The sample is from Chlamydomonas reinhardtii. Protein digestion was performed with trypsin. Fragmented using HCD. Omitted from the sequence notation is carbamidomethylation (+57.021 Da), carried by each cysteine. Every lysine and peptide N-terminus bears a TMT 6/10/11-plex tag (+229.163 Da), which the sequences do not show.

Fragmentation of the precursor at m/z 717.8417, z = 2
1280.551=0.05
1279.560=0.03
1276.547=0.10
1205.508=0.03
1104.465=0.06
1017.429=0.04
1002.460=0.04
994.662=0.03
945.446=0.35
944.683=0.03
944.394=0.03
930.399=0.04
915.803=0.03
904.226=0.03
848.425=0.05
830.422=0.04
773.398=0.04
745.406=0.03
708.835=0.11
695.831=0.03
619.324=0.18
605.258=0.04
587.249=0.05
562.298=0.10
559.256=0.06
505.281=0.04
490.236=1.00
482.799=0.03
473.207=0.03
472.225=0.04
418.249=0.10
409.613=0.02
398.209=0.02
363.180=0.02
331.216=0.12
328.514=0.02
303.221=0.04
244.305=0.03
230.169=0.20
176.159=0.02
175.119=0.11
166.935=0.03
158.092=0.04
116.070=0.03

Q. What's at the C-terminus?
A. Arginine (R)

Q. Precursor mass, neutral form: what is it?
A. 1433.669 Da, from (m/z − 1.00728) × 2.

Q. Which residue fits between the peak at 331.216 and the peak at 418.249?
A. A difference of 87.033 is observed; it matches serine (S), residue mass 87.032.

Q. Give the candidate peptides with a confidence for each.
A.
1. TSSGGPGGN[+0.9840]GSNGR, probability 0.99

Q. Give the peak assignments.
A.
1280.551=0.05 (?)
1279.560=0.03 (?)
1276.547=0.10 (?)
1205.508=0.03 (?)
1104.465=0.06 (y13+)
1017.429=0.04 (y12+)
1002.460=0.04 (b10+)
994.662=0.03 (?)
945.446=0.35 (b9+)
944.683=0.03 (?)
944.394=0.03 (?)
930.399=0.04 (y11+)
915.803=0.03 (?)
904.226=0.03 (?)
848.425=0.05 (?)
830.422=0.04 (b8+)
773.398=0.04 (b7+)
745.406=0.03 (a7+)
708.835=0.11 (prec-H2O++)
695.831=0.03 (?)
619.324=0.18 (b5+)
605.258=0.04 (y6+)
587.249=0.05 (y6-H2O+)
562.298=0.10 (b4+)
559.256=0.06 (?)
505.281=0.04 (b3+)
490.236=1.00 (y5+)
482.799=0.03 (?)
473.207=0.03 (y5-NH3+)
472.225=0.04 (y5-H2O+)
418.249=0.10 (b2+)
409.613=0.02 (?)
398.209=0.02 (?)
363.180=0.02 (?)
331.216=0.12 (b1+)
328.514=0.02 (?)
303.221=0.04 (a1+)
244.305=0.03 (?)
230.169=0.20 (cleaved tag)
176.159=0.02 (?)
175.119=0.11 (y1+)
166.935=0.03 (?)
158.092=0.04 (y1-NH3+)
116.070=0.03 (?)

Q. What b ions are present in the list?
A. b1, b2, b3, b4, b5, b7, b8, b9 and b10.

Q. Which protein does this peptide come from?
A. PAS domain-containing protein (CHLRE_10g429750v5, A0A2K3D9S2), residues 2507 to 2520.

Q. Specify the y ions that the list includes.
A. y1, y5, y6, y11, y12 and y13.

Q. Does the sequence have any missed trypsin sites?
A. Count: 0.